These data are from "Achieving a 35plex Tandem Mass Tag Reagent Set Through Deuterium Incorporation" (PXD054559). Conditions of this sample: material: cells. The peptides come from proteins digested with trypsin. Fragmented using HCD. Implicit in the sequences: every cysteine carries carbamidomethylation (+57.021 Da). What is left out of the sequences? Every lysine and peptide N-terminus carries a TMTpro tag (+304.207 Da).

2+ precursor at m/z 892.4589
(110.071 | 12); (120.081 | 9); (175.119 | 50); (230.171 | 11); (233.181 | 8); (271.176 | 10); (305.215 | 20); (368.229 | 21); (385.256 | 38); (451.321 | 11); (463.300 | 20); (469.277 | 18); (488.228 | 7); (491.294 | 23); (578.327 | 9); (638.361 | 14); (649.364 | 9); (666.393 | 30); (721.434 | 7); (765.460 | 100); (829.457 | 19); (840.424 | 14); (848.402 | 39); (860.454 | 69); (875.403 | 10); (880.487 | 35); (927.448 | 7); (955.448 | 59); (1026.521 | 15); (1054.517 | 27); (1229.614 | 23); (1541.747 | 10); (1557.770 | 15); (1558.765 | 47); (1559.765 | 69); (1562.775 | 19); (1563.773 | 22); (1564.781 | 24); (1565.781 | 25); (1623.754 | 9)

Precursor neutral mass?
It comes to 1782.903 Da, via (m/z − 1.00728) × 2.

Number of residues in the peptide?
12 residues in total.

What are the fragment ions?
imm. F (120.081), y1 (175.119), y2-NH3 (271.176), tag ion (305.215), y3-NH3 (368.229), y3 (385.256), a1 (463.300), y4-NH3 (469.277), b1 (491.294), b2 (578.327), y6-CH4SO (666.393), y7-CH4SO (765.460), y7 (829.457), b4 (840.424), precursor-CH4SO 2+ (860.454), y8-CH4SO (880.487), a5 (927.448), b5 (955.448), a6 (1026.521), b6 (1054.517), y11-CH4SO (1229.614)

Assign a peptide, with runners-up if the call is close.
- WSFDDVPM(+15.99)TPLR	99%